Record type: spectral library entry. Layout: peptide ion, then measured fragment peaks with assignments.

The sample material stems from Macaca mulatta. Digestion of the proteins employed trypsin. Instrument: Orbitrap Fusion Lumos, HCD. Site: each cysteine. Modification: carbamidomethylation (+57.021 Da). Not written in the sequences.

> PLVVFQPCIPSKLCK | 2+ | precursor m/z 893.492
149.136[7]
149.163[63]
149.176[43]
149.184[20]
149.204[6]
172.876[5]
178.219[13]
183.149[34] [a2+]
204.087[10]
205.122[6]
211.144[84] [b2+]
251.150[7]
276.136[12] [int. FQ]
307.145[15] [y2+]
310.213[74] [b3+]
313.187[15] [int. PSK]
371.173[11] [int. PCI]
381.289[13] [a4+]
409.282[27] [b4+]
416.235[7]
420.231[9] [y3+]
426.267[9]
684.409[9] [b6+]
690.037[7]
732.409[51] [y6+]
778.438[8]
807.753[8]
917.482[8]
974.484[9]
1069.060[21]
1069.567[36]
1102.575[100] [y9+]
1149.565[14]
1150.098[10]
1213.618[23] [y10-NH3+]
1231.628[9]
1377.708[33] [y11+]
1379.727[10]
1490.603[9]
1777.132[9]
Probability: 0.99

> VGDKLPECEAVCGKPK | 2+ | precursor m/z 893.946
177.055[3]
178.201[11]
178.221[20]
197.166[2]
204.087[5]
225.013[2]
226.119[6]
226.156[3] [y2-H2O+]
235.035[2]
244.130[10] [a3+]
244.166[13] [y2+]
272.127[3] [b3+]
283.141[5]
301.148[5]
305.880[3]
346.155[7] [int. CGK]
382.211[3] [b4-H2O+]
396.223[3]
400.221[22] [b4+]
414.237[6] [int. GDKL]
419.247[3]
485.309[12] [a5+]
495.293[20] [b5-H2O+]
513.305[44] [b5+]
587.216[9] [int. PECEA]
589.318[9] [y5+]
637.804[5] [y11++]
686.281[5] [int. PECEAV]
758.390[5] [y13++]
844.415[4] [y15++]
1031.433[12]
1048.498[4] [y9+]
1099.497[3] [b10+]
1198.592[5] [b11+]
1229.157[3]
1256.590[3] [y11-H2O+]
1274.589[100] [y11+]
1387.669[11] [y12+]
1543.736[4] [b14+]
Probability: 0.99